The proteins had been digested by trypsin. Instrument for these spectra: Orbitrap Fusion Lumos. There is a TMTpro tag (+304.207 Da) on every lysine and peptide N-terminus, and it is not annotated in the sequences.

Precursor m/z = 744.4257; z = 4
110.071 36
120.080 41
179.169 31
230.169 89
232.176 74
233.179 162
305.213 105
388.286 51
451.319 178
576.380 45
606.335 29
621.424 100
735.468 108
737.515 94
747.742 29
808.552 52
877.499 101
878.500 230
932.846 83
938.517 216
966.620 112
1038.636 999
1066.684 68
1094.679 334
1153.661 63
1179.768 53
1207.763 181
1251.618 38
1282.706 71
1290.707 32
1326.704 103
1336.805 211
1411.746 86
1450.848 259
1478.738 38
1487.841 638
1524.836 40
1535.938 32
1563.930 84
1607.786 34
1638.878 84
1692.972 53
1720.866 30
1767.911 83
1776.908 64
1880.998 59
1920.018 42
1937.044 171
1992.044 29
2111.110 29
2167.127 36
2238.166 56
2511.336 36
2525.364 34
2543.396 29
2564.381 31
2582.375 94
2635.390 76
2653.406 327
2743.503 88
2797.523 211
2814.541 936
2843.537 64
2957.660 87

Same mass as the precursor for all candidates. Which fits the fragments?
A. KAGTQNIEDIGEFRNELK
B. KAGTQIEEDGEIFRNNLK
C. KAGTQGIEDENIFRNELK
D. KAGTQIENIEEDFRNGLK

Choice D, KAGTQIENIEEDFRNGLK.

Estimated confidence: 99%
Ion assignments: 1038.636 y6; 1487.841 parent++; 1094.679 b5; 1450.848 b8; 1336.805 b7; 1207.763 b6; 451.319 y1; 1937.044 b12; 966.620 b4; 735.468 y4; 305.213 tag ion; 621.424 y3; 737.515 b1; 1411.746 y9; 1638.878 y11; 1563.930 b9; 1767.911 y12; 1282.706 y8; 1066.684 a5; 1153.661 y7; 1880.998 y13; 2238.166 y17; 1692.972 b10; 1179.768 a6; 808.552 b2; 1920.018 b12-NH3; 120.080 immonium F; 1524.836 y10; 2167.127 y16; 1535.938 a9; 1992.044 y14-NH3